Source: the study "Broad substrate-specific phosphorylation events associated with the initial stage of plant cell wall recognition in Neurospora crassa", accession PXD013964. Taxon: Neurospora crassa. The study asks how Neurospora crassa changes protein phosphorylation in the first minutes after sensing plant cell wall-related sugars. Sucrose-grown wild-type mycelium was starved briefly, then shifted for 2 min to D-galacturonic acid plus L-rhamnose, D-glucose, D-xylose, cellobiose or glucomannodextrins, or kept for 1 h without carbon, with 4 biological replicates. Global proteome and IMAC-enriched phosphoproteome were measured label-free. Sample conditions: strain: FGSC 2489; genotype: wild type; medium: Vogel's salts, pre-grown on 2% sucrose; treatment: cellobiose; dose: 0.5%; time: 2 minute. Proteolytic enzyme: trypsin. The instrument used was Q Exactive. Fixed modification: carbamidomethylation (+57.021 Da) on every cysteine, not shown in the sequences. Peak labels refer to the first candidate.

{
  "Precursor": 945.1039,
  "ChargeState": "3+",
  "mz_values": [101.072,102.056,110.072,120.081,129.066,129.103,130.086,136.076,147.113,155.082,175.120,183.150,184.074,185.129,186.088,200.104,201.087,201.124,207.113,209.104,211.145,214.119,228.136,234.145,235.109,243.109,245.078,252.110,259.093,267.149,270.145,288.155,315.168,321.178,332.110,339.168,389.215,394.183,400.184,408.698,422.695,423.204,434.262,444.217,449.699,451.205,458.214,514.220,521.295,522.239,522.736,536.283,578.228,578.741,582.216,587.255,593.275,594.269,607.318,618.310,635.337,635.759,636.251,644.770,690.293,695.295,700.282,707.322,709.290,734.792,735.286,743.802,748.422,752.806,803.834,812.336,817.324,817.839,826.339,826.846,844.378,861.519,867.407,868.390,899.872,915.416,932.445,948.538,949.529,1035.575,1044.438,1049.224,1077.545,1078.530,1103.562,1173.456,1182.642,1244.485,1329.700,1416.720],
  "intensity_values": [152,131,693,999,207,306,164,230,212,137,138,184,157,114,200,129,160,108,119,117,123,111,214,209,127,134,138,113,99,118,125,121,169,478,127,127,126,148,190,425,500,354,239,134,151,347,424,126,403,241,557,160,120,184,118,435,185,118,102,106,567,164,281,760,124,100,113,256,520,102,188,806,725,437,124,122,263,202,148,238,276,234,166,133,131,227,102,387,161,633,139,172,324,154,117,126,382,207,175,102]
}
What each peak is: 147.113 y(1) +K, 234.145 y(2) +S, 321.178 y(3) +S, 434.262 y(4) +L, 521.295 y(5) +S, 635.337 y(6) +N, 748.422 y(7) +L, 948.538 y(9) +SI, 1035.575 y(10) +S, 1182.642 y(11) +F, 1329.700 y(12) +F, 1416.720 y(13) +S, 129.066 b(2) +GA, 200.104 b(3) +A, 451.205 b(5) +NH, 522.239 b(6) +A, 593.275 b(7) +A, 707.322 b(8) +N, 844.378 b(9) +H, 422.695 b(9)++, 915.416 b(10) +A, 458.214 b(10)++, 522.736 b(11)++ +E, 587.255 b(12)++ +E, 644.770 b(13)++ +D, 709.290 b(14)++ +E, 752.806 b(15)++ +S, 826.339 b(16)++ +F, 899.872 b(17)++ +F, 129.103 y(1)-H2O, 130.086 y(1)-NH3, 618.310 y(6)-NH3, 690.293 b(8)-NH3, 449.699 b(10)-NH3++, 514.220 b(11)-NH3++, 578.741 b(12)-NH3++, 635.759 b(13)-H2O++, 636.251 b(13)-NH3++, 700.282 b(14)-H2O++, 743.802 b(15)-H2O++, 817.839 b(16)-NH3++, 101.072 a(2), 186.088 int(AN), 201.087 int(AE), 201.124 int(SI), 207.113 int(SF-CO), 209.104 int(HA), 228.136 int(LN), 235.109 int(SF), 245.078 int(ED), 252.110 int(NH), 259.093 int(EE), 270.145 int(SSI-H2O), 288.155 int(SSI), 315.168 int(LNS), 332.110 int(DES), 394.183 int(AANH), 102.056 immonium E, 110.072 immonium H, 120.081 immonium F, 826.846 b(16)++ isotope
Best hit: GAANHAANHAEEDESFFSSILNSLSSK
ID confidence: 99%
Theoretical neutral mass: 2832.2951 Da | Share of listed intensity explained: 73% | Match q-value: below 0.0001 | From protein: DUF7721 domain-containing protein (NCU00903, Q7SCV3) | Organism: Neurospora crassa | Measured neutral mass: 2832.290 Da | Residues whose order the peaks leave open: G1-A2, N4-H5, S19-I20